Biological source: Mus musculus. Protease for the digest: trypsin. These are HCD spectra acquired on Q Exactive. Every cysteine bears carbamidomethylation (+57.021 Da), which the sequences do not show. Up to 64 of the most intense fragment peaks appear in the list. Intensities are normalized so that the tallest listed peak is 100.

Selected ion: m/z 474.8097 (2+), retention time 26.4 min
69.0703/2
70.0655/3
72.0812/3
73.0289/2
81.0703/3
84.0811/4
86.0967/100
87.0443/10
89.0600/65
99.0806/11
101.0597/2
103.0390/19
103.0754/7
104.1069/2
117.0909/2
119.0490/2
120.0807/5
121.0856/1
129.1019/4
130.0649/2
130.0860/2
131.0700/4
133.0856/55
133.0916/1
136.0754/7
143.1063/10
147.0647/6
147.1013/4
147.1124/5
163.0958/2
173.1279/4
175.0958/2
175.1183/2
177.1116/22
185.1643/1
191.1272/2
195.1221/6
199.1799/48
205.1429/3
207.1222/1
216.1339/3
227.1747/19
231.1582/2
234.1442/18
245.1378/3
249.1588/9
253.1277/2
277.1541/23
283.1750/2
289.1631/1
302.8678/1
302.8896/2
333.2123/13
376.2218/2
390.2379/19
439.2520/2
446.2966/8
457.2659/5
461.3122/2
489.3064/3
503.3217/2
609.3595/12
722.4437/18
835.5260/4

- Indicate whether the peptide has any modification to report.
  The answer is no.

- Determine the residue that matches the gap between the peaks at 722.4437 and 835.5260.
  The gap equals 113.0823 and corresponds to leucine or isoleucine (L/I), which has a residue mass of 113.0841.

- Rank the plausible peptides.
  - LLIYLVSK, confident

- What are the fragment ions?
  imm. V 72.0812
imm. K-NH3 84.0811
imm. L/I 86.0967
y(1)-H2O 129.1019
y(1)-NH3 130.0860
imm. Y 136.0754
y(1) 147.1124
a(2) 199.1799
y(2)-H2O 216.1339
b(2) 227.1747
y(2) 234.1442
int. IY-CO 249.1588
int. IY 277.1541
y(3) 333.2123
int. YLV 376.2218
int. LIY 390.2379
y(4) 446.2966
int. IYLV 489.3064
b(4) 503.3217
y(5) 609.3595
y(6) 722.4437
y(7) 835.5260

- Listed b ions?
  b2 and b4.

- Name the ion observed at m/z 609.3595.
  At m/z 609.3595: y(5), corresponding to the last 5 residues (YLVSK), charge 1+.

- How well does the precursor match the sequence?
  The calculated value is m/z 474.8101, and the resulting error is -0.7 ppm.